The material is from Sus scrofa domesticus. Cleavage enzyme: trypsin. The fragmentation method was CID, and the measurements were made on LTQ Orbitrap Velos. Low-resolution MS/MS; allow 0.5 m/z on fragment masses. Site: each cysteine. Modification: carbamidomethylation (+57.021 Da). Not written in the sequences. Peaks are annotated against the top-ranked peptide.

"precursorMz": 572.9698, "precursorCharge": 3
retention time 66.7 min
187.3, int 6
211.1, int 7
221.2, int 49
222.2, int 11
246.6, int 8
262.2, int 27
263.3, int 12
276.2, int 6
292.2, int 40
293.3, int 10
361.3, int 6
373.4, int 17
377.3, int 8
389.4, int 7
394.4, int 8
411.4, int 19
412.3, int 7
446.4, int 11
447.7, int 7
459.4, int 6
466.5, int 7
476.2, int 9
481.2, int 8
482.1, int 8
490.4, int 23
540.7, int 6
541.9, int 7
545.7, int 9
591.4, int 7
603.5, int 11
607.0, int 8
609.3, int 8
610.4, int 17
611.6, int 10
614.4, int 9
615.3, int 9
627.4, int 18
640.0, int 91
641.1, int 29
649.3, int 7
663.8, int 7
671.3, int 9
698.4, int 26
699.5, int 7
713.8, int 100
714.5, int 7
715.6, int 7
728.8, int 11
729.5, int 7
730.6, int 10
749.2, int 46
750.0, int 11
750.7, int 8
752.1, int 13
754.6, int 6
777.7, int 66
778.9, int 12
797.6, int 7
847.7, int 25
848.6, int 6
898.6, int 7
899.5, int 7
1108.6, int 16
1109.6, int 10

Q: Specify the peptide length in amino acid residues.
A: Number of residues: 16.

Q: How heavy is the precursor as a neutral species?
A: Result 1715.888 Da; calc: (m/z − 1.00728) × 3.

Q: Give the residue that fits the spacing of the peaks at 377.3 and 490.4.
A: Observed 113.1, residue mass 113.1, matched to leucine or isoleucine (L/I).

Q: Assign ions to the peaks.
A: 262.2 = y2 +DK | 377.3 = y3 +D | 490.4 = y4 +L | 627.4 = y5 +H | 698.4 = y6 +A | 797.6 = y7 +V | 898.6 = y8 +T | 1108.6 = y10 +PI | 640.0 = y12^2 +GL | 713.8 = y13^2 +F | 476.2 = y13^3 | 749.2 = y14^2 +A | 777.7 = y15^2 +G | 221.2 = b2 +YG | 292.2 = b3 +A | 609.3 = b6 +FGL | 614.4 = b12^2 | 671.3 = b13^2 +L | 728.8 = b14^2 +D | 610.4 = y5-NH3 | 591.4 = b6-H2O | 699.5 = y6 M+1 | 1109.6 = y10 M+1

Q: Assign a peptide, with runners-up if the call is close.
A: YGAFGLPITVAHLDDK
Probability correct: 99%

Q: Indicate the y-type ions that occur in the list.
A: y2, y3, y4, y5, y6, y7, y8, y10, y12, y13, y14 and y15.